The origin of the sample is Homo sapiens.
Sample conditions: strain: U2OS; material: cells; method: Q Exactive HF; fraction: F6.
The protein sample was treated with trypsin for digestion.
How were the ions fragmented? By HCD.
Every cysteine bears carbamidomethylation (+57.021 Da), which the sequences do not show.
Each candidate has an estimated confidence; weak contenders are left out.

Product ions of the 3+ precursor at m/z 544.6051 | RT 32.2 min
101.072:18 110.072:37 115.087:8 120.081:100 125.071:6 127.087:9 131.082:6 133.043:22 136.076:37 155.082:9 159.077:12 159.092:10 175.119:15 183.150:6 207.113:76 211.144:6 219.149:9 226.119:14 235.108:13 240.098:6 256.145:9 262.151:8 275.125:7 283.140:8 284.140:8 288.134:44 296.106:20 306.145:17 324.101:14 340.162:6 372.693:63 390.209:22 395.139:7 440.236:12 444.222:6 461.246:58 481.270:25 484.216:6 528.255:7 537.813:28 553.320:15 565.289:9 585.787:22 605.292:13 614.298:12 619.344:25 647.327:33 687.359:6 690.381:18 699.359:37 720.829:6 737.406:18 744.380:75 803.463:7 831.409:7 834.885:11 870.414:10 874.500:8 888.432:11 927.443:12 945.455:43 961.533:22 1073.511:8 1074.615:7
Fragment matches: 175.119 is y1 +R, 262.151 is y2 +S, 390.209 is y3 +Q, 461.246 is y4 +A, 647.327 is y5 +W, 372.693 is y6(2+) +P, 831.409 is y7 +S, 945.455 is y9 +GG, 1073.511 is y10 +Q, 585.787 is y11(2+) +P, 614.298 is y12(2+) +G, 159.077 is b2 +GT, 306.145 is b3 +F, 927.443 is y9-18, 528.255 is y10-18(2+), 605.292 is y12-18(2+), 288.134 is b3-18, 444.222 is b5-18, 870.414 is b10-18, 131.082 is a2, 127.087 is GP-28 internal, 155.082 is GP internal, 226.119 is PQ internal, 256.145 is PW-28 internal, 283.140 is GPQ internal, 284.140 is PW internal, 340.162 is GPQG internal, 101.072 is Imm-Q, 120.081 is Imm-F, 159.092 is Imm-W
ID: GTFVGPQGGSPWAQSR, firm, 99%
Modified residues: none
Calculated mass: 1630.7852 Da
Error: +5.1 ppm
Bonds covered: 13 of 15
Protein match: Protein FAM83G (FAM83G, A6ND36)
Taxon: Homo sapiens